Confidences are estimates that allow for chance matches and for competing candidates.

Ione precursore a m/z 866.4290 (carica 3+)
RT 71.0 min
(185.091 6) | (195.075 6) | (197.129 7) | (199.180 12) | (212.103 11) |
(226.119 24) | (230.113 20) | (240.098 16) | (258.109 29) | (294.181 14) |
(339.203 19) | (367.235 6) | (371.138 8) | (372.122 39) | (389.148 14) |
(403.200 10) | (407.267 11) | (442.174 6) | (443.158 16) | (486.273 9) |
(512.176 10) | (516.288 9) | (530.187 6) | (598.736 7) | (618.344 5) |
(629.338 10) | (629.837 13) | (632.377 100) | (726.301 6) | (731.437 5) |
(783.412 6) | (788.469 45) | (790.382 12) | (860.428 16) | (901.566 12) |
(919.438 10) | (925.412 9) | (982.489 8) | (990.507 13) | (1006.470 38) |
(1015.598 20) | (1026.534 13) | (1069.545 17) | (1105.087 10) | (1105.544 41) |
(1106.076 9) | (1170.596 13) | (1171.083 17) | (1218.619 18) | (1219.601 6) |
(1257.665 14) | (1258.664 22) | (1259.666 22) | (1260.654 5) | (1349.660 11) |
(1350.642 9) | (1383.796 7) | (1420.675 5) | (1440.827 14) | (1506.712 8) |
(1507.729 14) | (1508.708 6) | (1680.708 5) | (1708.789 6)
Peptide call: QEMASAGESHEGPGTLNIGVPQLFK
ID confidence: 99%
Modified residues: none
Chemical formula: C112H177N31O38S
Error: +2.3 ppm
Explained intensity: 59%
Bonds covered: 13 of 24
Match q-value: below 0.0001
Organism: Mus musculus
Residues whose order the peaks leave open: Q1-E2, S5-A6, G7-E11, P13-L16, P21-Q22, F24-K25
Ions assigned: 197.13 is internal VP, 212.10 is internal GPG, 226.12 is internal PQ, 230.11 is a2, 240.10 is b2-H2O, 258.11 is b2, 294.18 is y2, 339.20 is internal PQL, 367.24 is internal IGVP, 371.14 is b3-H2O, 372.12 is b3-NH3, 389.15 is b3, 407.27 is y3, 442.17 is b4-H2O, 443.16 is b4-NH3, 486.27 is internal PQLF, 530.19 is b5-NH3, 598.74 is b12-H2O 2+, 632.38 is y5, 726.30 is b15-H2O 2+, 731.44 is y6, 788.47 is y7, 860.43 is prec-H2O 3+, 901.57 is y8, 925.41 is b19-NH3 2+, 990.51 is y19 2+, 1015.60 is y9, 1069.55 is y21 2+, 1105.09 is y22 2+, 1170.60 is y23 2+, 1383.80 is y13, 1440.83 is y14

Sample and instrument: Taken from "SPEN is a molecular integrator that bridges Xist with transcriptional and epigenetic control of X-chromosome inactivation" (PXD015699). The sample material stems from Mus musculus. Sample details: material: nuclear extract; extract: GFP-trap immunoprecipitate. The digestion used trypsin. The measurements used Q Exactive HF-X as the mass spectrometer and HCD for fragmentation.